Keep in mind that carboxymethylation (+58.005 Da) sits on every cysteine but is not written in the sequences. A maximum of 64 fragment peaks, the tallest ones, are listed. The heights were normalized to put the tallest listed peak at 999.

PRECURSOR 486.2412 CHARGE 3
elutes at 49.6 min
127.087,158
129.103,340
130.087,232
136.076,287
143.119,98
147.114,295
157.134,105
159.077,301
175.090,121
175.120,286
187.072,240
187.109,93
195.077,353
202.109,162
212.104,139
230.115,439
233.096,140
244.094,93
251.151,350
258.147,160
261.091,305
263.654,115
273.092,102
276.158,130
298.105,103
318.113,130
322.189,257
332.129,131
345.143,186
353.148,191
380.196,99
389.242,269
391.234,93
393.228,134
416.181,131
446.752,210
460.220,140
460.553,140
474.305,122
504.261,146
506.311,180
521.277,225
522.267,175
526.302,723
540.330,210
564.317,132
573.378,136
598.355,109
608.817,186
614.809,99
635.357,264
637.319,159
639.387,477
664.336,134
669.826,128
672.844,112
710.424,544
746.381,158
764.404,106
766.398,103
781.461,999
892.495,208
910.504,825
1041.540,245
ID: TQDAMEAALHLEK
Conf.: almost certain, 99%
Molecular formula: C61H101N17O22S
Calculated mass: 1455.7028 Da
Error: -0.7 ppm
Explained intensity: 66%
Bonds covered: 11 of 12
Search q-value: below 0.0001
Observed mass: 1455.702 Da
Order not shown by the fragments: T1-Q2
Matched peaks: 129.103 [y1-H2O] | 130.087 [y1-NH3] | 147.114 [y1] | 159.077 [internal-DA-CO] | 187.072 [internal-DA] | 212.104 [b2-H2O] | 230.115 [b2] | 233.096 [internal-ME-CO] | 244.094 [internal-QD] | 251.151 [internal-LH] | 258.147 [y2-H2O] | 261.091 [internal-ME] | 263.654 [y4(2+)] | 276.158 [y2] | 318.113 [internal-DAM] | 322.189 [internal-ALH] | 332.129 [internal-AME] | 345.143 [b3] | 380.196 [internal-HLE] | 389.242 [y3] | 391.234 [y7(2+)] | 393.228 [internal-AALH] | 416.181 [b4] | 446.752 [y8-H2O(2+)] | 521.277 [y9(2+)] | 526.302 [y4] | 639.387 [y5] | 669.826 [y12-NH3(2+)] | 710.424 [y6] | 781.461 [y7] | 892.495 [y8-H2O] | 910.504 [y8] | 1041.540 [y9]

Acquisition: The origin of the sample is Sus scrofa. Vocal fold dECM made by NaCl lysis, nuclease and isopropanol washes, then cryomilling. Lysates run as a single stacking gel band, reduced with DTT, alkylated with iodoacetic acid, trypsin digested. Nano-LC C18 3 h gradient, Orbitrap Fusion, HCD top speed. The sample: material: vocal fold; treatment: decellularized. Proteins were digested with trypsin. Instrument used: Orbitrap Fusion.